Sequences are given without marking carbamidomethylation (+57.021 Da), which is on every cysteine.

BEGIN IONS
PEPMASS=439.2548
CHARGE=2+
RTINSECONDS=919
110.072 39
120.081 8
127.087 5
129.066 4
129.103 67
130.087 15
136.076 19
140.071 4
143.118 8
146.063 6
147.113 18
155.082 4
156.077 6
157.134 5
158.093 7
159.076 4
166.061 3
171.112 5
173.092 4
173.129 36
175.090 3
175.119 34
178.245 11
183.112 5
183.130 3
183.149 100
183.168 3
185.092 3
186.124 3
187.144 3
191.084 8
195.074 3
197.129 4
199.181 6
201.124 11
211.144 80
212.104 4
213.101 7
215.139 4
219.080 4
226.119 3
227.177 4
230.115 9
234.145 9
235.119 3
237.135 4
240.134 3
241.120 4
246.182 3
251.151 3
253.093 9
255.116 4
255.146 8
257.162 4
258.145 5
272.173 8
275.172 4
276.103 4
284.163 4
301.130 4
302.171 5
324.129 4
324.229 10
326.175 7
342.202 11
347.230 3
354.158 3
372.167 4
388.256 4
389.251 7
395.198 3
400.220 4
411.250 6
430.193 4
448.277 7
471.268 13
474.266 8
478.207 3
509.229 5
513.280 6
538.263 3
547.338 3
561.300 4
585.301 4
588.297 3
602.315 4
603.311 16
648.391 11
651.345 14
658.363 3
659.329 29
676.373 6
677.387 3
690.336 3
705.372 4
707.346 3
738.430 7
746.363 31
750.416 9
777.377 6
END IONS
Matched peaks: y(1) +K (147.113), y(2) +S (234.145), y(3) +I (347.230), y(4) +T (448.277), y(5) +V (547.338), y(6) +T (648.391), b(2) +TQ (230.115), y(1)-H2O (129.103), y(1)-NH3 (130.087), b(2)-H2O (212.104)
Ranking: {"TQTVTISK": 0.85}
Modified residues: none | Molecular formula: C37H68N10O14 | Theoretical neutral mass: 876.4916 Da | Error: +3.9 ppm | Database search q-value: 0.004 | Source protein: Copper amine oxidase-like protein (Moth_2343, Q2RG10) | Species: Moorella thermoacetica | Measured neutral mass: 876.495 Da | Specificity: one end was not made by the enzyme | Order taken from the database: T1-Q2

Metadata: The sample derives from Moorella thermoacetica ATCC 39073. Conditions of this sample: strain: ATCC 39073. Digested with trypsin. Instrument and fragmentation method: Orbitrap Fusion Lumos, HCD.